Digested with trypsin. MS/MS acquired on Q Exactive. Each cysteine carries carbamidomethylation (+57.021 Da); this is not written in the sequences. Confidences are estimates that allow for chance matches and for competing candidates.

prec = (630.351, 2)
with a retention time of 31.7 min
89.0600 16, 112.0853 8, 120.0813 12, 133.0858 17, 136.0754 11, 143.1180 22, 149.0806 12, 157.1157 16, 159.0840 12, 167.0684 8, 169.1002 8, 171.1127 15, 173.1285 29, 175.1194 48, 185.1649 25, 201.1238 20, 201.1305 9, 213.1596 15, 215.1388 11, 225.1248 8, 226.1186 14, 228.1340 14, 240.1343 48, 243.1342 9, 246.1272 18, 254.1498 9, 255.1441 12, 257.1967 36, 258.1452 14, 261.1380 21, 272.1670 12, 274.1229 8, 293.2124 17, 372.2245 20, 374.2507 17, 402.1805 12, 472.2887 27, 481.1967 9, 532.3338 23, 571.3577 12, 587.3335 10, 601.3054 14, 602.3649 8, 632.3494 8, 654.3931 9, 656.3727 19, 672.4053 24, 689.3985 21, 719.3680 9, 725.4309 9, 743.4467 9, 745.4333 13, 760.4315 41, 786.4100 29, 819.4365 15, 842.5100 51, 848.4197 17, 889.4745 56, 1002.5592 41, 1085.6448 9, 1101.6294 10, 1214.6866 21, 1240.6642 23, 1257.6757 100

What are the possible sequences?
GTVIEASLDKAR [99%]

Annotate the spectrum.
175.1194 [y1], 240.1343 [b3-H2O], 258.1452 [b3], 374.2507 [y3], 602.3649 [y5], 689.3985 [y6], 760.4315 [y7], 889.4745 [y8], 1002.5592 [y9], 1101.6294 [y10]

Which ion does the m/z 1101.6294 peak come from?
m/z 1101.6294 is due to y10, that is, the last 10 residues (VIEASLDKAR), charge 1+.

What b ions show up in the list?
b3.